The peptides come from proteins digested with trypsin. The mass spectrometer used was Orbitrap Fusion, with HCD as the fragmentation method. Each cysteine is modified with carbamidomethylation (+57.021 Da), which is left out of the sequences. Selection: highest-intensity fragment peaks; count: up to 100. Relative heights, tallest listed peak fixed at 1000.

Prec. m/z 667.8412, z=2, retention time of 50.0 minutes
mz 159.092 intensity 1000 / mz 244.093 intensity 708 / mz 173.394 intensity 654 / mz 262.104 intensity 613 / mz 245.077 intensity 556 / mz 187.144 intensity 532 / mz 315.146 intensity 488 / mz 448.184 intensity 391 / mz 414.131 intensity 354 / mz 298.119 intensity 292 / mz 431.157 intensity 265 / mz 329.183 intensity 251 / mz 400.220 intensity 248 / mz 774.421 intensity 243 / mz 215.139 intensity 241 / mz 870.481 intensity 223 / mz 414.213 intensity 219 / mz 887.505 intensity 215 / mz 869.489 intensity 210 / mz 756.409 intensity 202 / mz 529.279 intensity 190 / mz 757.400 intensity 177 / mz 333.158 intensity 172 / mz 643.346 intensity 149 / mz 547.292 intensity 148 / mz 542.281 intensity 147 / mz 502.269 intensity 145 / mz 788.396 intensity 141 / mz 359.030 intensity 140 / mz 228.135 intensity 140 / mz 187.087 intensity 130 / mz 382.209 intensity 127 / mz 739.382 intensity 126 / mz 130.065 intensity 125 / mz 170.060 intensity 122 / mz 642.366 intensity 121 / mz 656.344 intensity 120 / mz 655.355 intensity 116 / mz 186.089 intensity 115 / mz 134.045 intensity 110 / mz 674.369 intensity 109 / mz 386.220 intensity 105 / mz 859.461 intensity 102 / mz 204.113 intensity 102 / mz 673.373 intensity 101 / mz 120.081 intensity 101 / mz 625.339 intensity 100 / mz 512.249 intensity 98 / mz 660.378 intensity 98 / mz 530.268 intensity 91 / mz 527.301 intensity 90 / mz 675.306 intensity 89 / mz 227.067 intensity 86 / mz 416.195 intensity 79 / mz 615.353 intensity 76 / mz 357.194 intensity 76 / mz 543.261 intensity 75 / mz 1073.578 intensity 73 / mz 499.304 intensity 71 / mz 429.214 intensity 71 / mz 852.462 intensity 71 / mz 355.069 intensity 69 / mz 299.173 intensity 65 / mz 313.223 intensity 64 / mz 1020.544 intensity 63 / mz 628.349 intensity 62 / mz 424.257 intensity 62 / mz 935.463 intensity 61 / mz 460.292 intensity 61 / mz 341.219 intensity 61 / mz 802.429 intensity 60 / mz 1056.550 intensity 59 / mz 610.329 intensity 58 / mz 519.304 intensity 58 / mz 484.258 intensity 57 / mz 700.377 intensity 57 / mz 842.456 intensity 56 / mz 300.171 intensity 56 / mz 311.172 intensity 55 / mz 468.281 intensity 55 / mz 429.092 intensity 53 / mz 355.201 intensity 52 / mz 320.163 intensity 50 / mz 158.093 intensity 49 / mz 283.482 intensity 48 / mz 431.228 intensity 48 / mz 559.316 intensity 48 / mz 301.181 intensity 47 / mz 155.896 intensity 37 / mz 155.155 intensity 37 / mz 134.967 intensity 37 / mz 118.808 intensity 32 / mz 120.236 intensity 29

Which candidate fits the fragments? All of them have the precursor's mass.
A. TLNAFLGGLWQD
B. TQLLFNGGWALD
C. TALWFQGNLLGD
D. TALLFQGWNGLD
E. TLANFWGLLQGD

A = TLNAFLGGLWQD. How many b and y ions match? 14 for A, 2 for B, 1 for C, 1 for D and 6 for E.

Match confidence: near certain
Explained peaks:
  134.05 y1 +D
  262.10 y2 +Q
  448.18 y3 +W
  675.31 y6 +GGL
  788.40 y7 +L
  935.46 y8 +F
  215.14 b2 +TL
  329.18 b3 +N
  400.22 b4 +A
  547.29 b5 +F
  660.38 b6 +L
  774.42 b8 +GG
  887.51 b9 +L
  1073.58 b10 +W
  244.09 y2-18
  245.08 y2-17
  431.16 y3-17
  543.26 y4-18
  311.17 b3-18
  382.21 b4-18
  529.28 b5-18
  530.27 b5-17
  642.37 b6-18
  643.35 b6-17
  700.38 b7-17
  756.41 b8-18
  757.40 b8-17
  869.49 b9-18
  870.48 b9-17
  1056.55 b10-17
  187.14 a2
  158.09 int. NA-28
  186.09 int. NA
  228.14 int. LN
  299.17 int. LNA
  300.17 int. LW
  315.15 int. WQ
  333.16 int. NAF
  341.22 int. LGGL
  357.19 int. GLW
  414.21 int. GGLW
  120.08 F immonium
  159.09 W immonium